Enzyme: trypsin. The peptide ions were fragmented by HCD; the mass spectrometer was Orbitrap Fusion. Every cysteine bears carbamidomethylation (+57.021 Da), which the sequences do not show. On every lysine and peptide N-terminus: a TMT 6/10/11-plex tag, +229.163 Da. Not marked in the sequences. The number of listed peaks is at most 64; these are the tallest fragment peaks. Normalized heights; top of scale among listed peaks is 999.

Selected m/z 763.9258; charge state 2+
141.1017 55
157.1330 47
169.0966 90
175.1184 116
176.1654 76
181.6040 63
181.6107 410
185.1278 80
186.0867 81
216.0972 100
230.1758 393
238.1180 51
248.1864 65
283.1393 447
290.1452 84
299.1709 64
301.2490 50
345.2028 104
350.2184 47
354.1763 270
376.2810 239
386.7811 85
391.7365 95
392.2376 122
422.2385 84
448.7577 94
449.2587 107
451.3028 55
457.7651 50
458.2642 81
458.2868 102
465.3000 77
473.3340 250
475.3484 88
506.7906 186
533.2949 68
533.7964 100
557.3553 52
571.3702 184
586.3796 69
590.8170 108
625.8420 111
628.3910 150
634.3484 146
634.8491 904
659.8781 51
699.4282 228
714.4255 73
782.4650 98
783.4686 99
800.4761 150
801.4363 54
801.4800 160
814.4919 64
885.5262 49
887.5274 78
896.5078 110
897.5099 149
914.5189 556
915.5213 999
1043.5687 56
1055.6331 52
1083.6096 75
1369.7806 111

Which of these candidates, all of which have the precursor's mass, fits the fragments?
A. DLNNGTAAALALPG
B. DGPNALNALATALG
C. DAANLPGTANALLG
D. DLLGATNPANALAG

Option D.

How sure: confident, 99%
Labelled peaks: b1 345.2028; b2 458.2868; b3 571.3702; b4 628.3910; b5 699.4282; b6-H2O 782.4650; b6-H2O+i 783.4686; b6 800.4761; b7-H2O 896.5078; b7 914.5189